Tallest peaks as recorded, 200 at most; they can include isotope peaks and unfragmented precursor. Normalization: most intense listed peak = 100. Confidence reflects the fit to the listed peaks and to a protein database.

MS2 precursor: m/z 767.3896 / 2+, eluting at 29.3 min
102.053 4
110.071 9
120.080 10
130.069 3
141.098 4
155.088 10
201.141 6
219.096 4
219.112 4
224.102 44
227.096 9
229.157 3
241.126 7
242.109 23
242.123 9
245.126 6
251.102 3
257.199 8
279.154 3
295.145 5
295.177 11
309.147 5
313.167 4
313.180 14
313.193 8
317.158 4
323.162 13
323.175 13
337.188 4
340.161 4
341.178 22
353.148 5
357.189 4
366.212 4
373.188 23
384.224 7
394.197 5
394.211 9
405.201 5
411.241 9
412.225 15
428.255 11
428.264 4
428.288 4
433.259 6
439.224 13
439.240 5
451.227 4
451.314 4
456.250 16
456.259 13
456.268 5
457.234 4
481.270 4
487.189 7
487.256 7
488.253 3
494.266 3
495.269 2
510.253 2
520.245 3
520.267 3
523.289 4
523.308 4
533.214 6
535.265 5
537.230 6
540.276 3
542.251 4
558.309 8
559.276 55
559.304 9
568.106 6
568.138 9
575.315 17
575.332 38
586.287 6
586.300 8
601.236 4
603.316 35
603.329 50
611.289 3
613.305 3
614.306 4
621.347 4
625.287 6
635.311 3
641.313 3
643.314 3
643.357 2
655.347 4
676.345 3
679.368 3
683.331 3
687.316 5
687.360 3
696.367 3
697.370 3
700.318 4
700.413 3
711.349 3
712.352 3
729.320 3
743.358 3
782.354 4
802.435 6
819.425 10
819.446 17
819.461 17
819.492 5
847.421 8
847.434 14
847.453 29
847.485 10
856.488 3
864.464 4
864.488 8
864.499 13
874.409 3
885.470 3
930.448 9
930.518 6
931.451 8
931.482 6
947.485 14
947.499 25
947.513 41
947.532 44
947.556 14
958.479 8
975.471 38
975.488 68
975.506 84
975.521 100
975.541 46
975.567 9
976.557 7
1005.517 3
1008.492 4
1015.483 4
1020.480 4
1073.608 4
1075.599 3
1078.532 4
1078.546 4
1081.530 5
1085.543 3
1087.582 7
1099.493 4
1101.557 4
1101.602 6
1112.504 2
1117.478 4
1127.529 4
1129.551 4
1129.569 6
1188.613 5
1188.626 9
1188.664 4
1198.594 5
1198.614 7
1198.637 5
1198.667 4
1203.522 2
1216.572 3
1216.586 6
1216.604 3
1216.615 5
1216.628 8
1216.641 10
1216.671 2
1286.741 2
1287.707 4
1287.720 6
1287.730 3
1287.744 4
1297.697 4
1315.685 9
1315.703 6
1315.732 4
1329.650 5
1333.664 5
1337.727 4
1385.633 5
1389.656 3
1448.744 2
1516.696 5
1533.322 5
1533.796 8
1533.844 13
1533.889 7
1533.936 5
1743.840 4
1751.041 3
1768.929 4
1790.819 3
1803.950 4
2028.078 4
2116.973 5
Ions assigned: 102.05 is immonium E | 120.08 is immonium F | 219.10 is y2 | 340.16 is b3-NH3 | 341.18 is int(PGSV) | 357.19 is b3 | 373.19 is int(PFQ) | 405.20 is y4 | 412.23 is int(PGSVA) | 428.26 is a4 | 456.26 is b4 | 488.25 is b8++ | 559.28 is y6 | 575.33 is a5 | 586.30 is b5-NH3 | 603.33 is b5 | 819.46 is a7 | 847.45 is b7 | 947.51 is a8 | 958.48 is b8-NH3 | 975.51 is b8 | 1078.53 is y10 | 1188.63 is a11 | 1198.59 is b11-H2O | 1216.62 is b11 | 1287.71 is a12 | 1315.69 is b12 | 1533.80 is p
Likeliest peptide: REAVFPFQPGSVAE [confident]
Molecular formula: C70H104N18O21
Calculated mass: 1532.7623 Da
Mass error: +1.5 ppm
Share of listed intensity explained: 27%
Cleavages seen: 8 of 13
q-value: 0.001
Species: Homo sapiens
Order not fixed by the main ion series: R1-A3, P6-F7, P9-G10, A13-E14

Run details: The sample is from Homo sapiens. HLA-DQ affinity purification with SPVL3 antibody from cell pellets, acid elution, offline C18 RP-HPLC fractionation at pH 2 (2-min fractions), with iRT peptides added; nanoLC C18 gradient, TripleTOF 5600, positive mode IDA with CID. Sample conditions: run type: fraction series; strain: IHW09100; material: HLA-homozygous B lymphoblastoid cells; medium: RPMI with 15% fetal bovine serum and sodium pyruvate; extract: HLA-DQ-bound peptides (SPVL3 antibody affinity eluate); fraction: RP-HPLC fraction 22. Digestion: none; peptides measured without protease treatment. Spectra were acquired on TripleTOF 5600.